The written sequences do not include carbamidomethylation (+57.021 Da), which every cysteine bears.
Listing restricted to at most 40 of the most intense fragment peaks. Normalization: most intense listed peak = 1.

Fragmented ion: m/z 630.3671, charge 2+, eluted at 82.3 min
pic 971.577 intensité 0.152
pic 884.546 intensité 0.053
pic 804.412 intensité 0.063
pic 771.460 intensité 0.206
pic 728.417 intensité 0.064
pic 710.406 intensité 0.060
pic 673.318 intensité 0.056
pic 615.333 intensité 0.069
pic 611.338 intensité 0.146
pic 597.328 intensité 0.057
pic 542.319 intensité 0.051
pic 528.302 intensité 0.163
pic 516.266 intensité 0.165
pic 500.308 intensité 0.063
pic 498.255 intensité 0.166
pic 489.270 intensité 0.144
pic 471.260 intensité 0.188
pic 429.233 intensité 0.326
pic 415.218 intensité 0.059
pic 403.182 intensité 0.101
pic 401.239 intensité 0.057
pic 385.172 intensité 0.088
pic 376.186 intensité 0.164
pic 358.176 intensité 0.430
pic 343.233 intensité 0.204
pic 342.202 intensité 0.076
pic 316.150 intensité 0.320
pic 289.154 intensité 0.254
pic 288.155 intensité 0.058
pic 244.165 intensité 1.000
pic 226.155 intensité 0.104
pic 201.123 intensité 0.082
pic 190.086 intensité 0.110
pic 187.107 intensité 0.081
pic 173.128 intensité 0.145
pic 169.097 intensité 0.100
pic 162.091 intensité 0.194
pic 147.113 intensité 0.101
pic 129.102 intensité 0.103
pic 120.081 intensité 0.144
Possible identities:
#1 (ac)-FVSISDLLVPK	confident, 99%
Calculated monoisotopic mass: 1258.7173 Da | Precursor error: +1.9 ppm | Explained intensity: 80% | Bond coverage: 8 of 10 | Species: Homo sapiens
What each peak is: y1 +K = 147.113; y2 +P = 244.165; y3 +V = 343.233; y7 = 771.460; y8 +I = 884.546; y9 +S = 971.577; b1 +(ac)-F = 190.086; b2 +V = 289.154; b3 +S = 376.186; b4 +I = 489.270; b7 +SDL = 804.412; y1-H2O = 129.102; y2-H2O = 226.155; b3-H2O = 358.176; b4-H2O = 471.260; b6-H2O = 673.318; a1 = 162.091; internal VS-H2O = 169.097; internal SI-CO = 173.128; internal VS = 187.107; internal SI = 201.123; internal SIS = 288.155; internal ISD = 316.150; internal DLL = 342.202; internal SISD = 403.182; internal ISDL = 429.233; imm(F) = 120.081

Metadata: Taxonomy: Homo sapiens. Experimental condition: clinical group: histologically normal; time: adult; material: testis; extract: basic reversed-phase peptide fractionation; method: basic reversed-phase fractionation, LTQ Orbitrap Elite; fraction: 18. Proteins were digested with trypsin. Peptide fragmentation: HCD.